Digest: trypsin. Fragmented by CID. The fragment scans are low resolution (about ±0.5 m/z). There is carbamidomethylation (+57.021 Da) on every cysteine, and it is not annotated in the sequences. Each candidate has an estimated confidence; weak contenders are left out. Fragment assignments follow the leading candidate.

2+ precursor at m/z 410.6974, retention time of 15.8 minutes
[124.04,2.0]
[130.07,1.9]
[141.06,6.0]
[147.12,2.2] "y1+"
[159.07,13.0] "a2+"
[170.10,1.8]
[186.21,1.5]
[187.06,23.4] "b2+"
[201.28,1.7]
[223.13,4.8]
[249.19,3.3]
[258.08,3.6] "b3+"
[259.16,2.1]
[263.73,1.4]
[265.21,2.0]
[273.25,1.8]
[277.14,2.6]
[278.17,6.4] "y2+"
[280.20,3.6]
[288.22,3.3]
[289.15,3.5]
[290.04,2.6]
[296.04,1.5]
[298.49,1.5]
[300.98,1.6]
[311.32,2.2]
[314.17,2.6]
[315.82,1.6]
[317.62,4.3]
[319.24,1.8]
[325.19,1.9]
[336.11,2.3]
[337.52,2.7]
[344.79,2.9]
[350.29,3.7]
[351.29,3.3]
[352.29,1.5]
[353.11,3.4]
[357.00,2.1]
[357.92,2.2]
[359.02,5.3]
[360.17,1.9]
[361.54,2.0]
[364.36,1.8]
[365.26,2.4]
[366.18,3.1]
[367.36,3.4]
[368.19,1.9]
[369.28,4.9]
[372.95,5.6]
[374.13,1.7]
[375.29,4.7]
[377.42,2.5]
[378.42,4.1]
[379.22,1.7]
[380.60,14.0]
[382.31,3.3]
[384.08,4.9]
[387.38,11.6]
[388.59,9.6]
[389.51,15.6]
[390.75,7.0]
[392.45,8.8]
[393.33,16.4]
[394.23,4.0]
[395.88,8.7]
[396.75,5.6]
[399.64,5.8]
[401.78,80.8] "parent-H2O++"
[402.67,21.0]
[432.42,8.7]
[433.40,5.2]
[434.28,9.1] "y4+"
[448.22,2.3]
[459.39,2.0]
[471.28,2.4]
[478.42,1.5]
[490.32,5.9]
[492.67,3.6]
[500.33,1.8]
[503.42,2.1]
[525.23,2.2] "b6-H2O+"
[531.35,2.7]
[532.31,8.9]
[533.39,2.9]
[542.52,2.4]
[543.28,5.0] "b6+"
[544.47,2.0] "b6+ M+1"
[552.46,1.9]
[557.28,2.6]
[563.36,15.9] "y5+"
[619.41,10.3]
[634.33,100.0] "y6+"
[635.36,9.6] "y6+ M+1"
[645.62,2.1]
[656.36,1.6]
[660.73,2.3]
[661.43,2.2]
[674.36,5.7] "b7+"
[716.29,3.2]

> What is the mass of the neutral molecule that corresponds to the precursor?
Neutral mass = 2 × (m/z − 1.00728) = 819.380 Da.

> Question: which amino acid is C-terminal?
Lysine, i.e. K.

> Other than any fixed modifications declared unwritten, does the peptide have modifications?
No reportable modification.

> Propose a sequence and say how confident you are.
GEAEGVMK
Match probability: 99%
Alternative assignments: none found

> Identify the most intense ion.
m/z 634.33 is due to y6+, that is, the last 6 residues (AEGVMK), charge 1+.